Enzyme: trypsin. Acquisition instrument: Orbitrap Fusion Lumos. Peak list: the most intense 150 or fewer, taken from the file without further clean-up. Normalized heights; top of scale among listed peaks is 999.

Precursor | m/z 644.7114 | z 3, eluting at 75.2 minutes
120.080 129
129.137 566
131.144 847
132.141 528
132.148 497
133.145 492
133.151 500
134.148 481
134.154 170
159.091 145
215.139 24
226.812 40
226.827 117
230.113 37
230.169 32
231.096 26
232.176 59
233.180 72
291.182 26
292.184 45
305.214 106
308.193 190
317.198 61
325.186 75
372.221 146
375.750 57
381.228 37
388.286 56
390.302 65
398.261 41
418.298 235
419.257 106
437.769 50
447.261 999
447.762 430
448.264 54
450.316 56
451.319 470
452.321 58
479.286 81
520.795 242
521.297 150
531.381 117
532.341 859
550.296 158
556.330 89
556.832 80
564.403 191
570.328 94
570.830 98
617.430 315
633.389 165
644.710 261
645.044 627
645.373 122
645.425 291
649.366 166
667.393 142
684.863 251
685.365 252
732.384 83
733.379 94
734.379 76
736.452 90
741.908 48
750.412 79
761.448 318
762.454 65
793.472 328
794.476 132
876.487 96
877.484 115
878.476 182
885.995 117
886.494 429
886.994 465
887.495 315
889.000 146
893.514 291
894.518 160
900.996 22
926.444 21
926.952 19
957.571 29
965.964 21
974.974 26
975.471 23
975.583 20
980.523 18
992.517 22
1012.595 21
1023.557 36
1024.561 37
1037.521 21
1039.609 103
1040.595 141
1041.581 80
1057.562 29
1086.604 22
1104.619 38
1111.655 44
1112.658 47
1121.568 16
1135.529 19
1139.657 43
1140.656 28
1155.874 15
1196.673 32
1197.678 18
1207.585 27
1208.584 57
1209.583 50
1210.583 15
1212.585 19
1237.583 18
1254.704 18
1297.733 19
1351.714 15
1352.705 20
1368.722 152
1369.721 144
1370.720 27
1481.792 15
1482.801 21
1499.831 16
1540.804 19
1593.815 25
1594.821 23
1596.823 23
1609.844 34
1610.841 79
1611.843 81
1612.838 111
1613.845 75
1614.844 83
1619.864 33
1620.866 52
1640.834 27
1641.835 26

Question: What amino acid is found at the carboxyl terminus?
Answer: K, lysine.

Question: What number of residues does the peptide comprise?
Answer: 12 residues.

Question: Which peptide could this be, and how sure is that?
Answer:
1. (+304.21)-RFAVDFVGGDLK(+304.21) (99%)

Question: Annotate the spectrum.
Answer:
120.080  imm. F
129.137  reporter ion
131.144  reporter ion
132.141  reporter ion
132.148  reporter ion
133.145  reporter ion
133.151  reporter ion
134.148  reporter ion
134.154  reporter ion
305.214  cleaved tag
437.769  y6-H2O 2+
447.261  b5 2+
447.762  b5 2+ M+1
448.264  b5 2+ M+2
451.319  y1
452.321  y1 M+1
520.795  b6 2+
521.297  b6 2+ M+1
564.403  y2
570.328  b7 2+
570.830  b7 2+ M+1
644.710  p 3+
684.863  b10 2+
685.365  b10 2+ M+1
736.452  y4
793.472  y5
794.476  y5 M+1
876.487  b5-NH3
893.514  b5
894.518  b5 M+1
1023.557  b6-NH3
1024.561  b6-NH3 M+1
1039.609  y7
1111.655  a7
1112.658  a7 M+1
1139.657  b7
1140.656  b7 M+1
1196.673  b8
1197.678  b8 M+1
1368.722  b10
1369.721  b10 M+1
1370.720  b10 M+2
1481.792  b11
1482.801  b11 M+1
Probable second peptide in the scan: (+304.21)-NMVTQWGFSEK(+304.21), charge 3, m/z 645.68; its peaks: b2 550.296, b3 649.366, y3 667.393, b4 750.412, b5 878.476, y6 1057.562, b7 1121.568